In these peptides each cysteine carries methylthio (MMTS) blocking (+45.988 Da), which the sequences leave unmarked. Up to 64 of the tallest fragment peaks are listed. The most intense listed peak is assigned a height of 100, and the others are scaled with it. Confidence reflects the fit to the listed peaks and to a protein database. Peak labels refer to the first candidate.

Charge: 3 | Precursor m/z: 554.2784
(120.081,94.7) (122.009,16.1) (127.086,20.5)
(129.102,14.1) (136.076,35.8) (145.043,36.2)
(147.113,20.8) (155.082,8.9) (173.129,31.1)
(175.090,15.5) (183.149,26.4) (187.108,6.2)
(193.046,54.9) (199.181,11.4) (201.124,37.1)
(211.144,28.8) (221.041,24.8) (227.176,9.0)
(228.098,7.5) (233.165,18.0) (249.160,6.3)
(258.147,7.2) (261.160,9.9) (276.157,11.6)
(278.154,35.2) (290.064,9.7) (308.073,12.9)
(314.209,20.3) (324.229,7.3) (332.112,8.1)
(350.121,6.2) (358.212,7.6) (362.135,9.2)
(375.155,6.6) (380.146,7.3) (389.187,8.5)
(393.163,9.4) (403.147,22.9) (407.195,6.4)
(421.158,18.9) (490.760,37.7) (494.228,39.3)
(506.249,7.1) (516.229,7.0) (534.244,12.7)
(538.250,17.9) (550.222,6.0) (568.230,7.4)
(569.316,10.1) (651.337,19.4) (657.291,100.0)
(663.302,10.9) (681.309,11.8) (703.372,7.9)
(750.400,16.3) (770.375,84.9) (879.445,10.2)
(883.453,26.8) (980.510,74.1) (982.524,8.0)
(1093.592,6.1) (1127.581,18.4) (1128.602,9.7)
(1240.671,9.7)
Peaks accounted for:
y1 +K	147.113
y2 +M	278.154
y3 +E	407.195
y4 +S	494.228
y5 +Y	657.291
y6 +I	770.375
y7 +L	883.453
y8 +P	980.510
y8^2	490.760
y9 +F	1127.581
y10 +I	1240.671
b2 +AC	221.041
b3 +S	308.073
b4 +I	421.158
b5 +I	534.244
b6 +F	681.309
y1-H2O	129.102
y3-H2O	389.187
b3-H2O	290.064
b4-H2O	403.147
b5-H2O	516.229
b6-H2O	663.302
a2	193.046
a4	393.163
a5	506.249
internal SI-CO	173.129
internal PL-CO	183.149
internal II-CO	199.181
internal SI	201.124
internal PL	211.144
internal II	227.176
internal IF-CO	233.165
internal IF	261.160
internal SII	314.209
internal PLI	324.229
internal CSI-H2O	332.112
internal CSI	350.121
internal IFP	358.212
internal YSE-H2O	362.135
internal YSE	380.146
F immonium	120.081
Y immonium	136.076
Potential peptides: {"ACSIIFPLIYSEMK": "confident"}
Modified residues: only the fixed ones | Monoisotopic mass: 1659.8074 Da | Backbone bonds with an ion: 12 of 13 | Source protein: Squalene monooxygenase (Sqle, P52020) | Measured neutral mass: 1659.813 Da

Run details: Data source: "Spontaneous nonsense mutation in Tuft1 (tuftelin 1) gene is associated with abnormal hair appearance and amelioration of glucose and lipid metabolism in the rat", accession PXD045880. Sampled organism(s): Rattus norvegicus. Sample details: strain: BXH6 recombinant inbred; material: liver; genotype: Tuft1 nonsense mutant. The protease here was trypsin. MS2 spectra: HCD, acquired on Orbitrap Exploris 480.